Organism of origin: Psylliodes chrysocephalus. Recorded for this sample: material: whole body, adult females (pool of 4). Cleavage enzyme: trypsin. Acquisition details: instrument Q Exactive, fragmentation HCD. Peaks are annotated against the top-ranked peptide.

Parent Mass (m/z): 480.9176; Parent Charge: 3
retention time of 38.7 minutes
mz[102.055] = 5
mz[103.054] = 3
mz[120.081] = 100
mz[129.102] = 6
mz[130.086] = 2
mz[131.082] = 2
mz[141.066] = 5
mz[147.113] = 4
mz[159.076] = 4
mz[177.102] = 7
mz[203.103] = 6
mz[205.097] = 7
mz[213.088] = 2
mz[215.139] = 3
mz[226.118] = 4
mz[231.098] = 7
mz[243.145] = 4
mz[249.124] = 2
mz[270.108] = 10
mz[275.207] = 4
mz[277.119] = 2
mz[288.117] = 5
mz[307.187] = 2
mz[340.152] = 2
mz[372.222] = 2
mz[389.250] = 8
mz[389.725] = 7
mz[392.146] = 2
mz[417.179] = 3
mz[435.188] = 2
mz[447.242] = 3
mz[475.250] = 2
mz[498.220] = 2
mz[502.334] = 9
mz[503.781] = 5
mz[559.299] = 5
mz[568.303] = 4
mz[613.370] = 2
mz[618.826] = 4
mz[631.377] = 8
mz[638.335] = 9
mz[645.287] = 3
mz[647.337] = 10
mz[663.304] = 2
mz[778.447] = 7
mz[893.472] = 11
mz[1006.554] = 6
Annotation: 147.113 is y1 | 275.207 is y2 | 389.250 is y3 | 502.334 is y4 | 631.377 is y5 | 778.447 is y6 | 389.725 is y6++ | 893.472 is y7 | 447.242 is y7++ | 1006.554 is y8 | 503.781 is y8++ | 568.303 is y9++ | 618.826 is y10++ | 647.337 is y11++ | 205.097 is b2 | 435.188 is b4 | 663.304 is b6 | 129.102 is y1-H2O | 130.086 is y1-NH3 | 372.222 is y3-NH3 | 613.370 is y5-H2O | 307.187 is y5-H2O++ | 559.299 is y9-H2O++ | 638.335 is y11-H2O++ | 417.179 is b4-H2O | 645.287 is b6-H2O | 177.102 is a2 | 131.082 is internal-GT-CO | 141.066 is internal-GT-H2O | 159.076 is internal-GT | 203.103 is internal-TE-CO | 213.088 is internal-TE-H2O | 231.098 is internal-TE | 243.145 is internal-NK | 249.124 is internal-FE-CO | 270.108 is internal-GTE-H2O | 277.119 is internal-FE | 288.117 is internal-GTE | 392.146 is internal-DFE | 102.055 is imm E | 120.081 is imm F
Assignment: FGTELDFEINKK
Reliability: 99%
Mods: none | Calculated monoisotopic mass: 1439.7296 Da | Error: +0.9 ppm | Matched intensity: 95% | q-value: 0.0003 | Source protein: Apolipophorin (PSYICH_LOCUS3168, A0A9P0CET2) | Position in protein: 1287-1298 | Species: Psylliodes chrysocephalus | Measured neutral mass: 1439.731 Da | Residues whose order the peaks leave open: none